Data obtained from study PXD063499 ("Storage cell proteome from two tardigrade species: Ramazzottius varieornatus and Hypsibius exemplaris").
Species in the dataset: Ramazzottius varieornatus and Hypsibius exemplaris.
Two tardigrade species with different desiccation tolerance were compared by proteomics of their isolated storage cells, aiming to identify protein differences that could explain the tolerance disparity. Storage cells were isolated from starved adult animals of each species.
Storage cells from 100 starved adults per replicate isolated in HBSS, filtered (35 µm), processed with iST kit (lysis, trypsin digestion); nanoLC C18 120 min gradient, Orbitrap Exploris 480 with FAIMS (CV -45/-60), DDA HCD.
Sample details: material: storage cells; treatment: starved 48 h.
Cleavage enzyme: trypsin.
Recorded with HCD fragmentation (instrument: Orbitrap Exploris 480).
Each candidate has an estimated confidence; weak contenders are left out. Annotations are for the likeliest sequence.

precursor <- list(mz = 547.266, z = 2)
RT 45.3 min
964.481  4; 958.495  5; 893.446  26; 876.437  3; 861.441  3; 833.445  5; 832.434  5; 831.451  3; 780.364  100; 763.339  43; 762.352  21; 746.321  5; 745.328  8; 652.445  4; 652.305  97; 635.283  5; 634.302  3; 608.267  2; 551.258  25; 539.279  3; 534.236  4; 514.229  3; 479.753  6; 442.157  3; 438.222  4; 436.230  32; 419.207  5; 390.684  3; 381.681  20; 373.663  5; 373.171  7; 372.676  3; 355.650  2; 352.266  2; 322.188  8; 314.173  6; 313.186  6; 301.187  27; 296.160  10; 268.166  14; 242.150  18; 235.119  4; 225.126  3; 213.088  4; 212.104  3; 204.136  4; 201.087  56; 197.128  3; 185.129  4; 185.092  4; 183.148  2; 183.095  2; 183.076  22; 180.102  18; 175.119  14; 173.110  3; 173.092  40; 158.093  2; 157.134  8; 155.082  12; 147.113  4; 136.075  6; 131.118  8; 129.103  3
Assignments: 175.119 -> y1; 322.188 -> y2; 436.230 -> y3; 551.258 -> y4; 652.305 -> y5; 780.364 -> y6; 390.684 -> y6++; 893.446 -> y7; 964.481 -> y8; 201.087 -> b2; 314.173 -> b3; 158.093 -> y1-NH3; 419.207 -> y3-NH3; 534.236 -> y4-NH3; 635.283 -> y5-NH3; 762.352 -> y6-H2O; 763.339 -> y6-NH3; 381.681 -> y6-H2O++; 438.222 -> y7-H2O++; 183.076 -> b2-H2O; 296.160 -> b3-H2O; 173.092 -> a2; 157.134 -> int(AI-CO); 185.129 -> int(AI); 242.150 -> int(IQ); 313.186 -> int(AIQ)
Likeliest peptide: EAIQTDNFR
How sure: 99%
Formula: C46H72N14O17
Calculated monoisotopic mass: 1092.5200 Da
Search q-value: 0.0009
Protein match: Glycerol-3-phosphate dehydrogenase [NAD(+)] (RvY_17629-1, A0A1D1W2T2)
Position in protein: 187-195
Measured neutral mass: 1092.517 Da